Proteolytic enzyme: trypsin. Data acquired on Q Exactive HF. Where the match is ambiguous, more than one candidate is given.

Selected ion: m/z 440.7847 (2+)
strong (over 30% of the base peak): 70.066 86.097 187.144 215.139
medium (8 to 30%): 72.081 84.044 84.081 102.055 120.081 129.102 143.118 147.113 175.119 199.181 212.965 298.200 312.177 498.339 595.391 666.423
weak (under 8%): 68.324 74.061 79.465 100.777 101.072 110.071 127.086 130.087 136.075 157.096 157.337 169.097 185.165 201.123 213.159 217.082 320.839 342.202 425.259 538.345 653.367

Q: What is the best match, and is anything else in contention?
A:
* TLAPPLLR | 0.98

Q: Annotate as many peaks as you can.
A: {"175.119": "y1", "498.339": "y4", "595.391": "y5", "298.200": "y5^2", "666.423": "y6", "215.139": "b2", "74.061": "a1", "187.144": "a2", "169.097": "internal-AP", "70.066": "imm P", "86.097": "imm L/I"}

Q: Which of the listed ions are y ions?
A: y1, y4, y5 and y6.

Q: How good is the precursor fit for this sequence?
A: Theory gives m/z 440.7844; the error is then +0.7 ppm.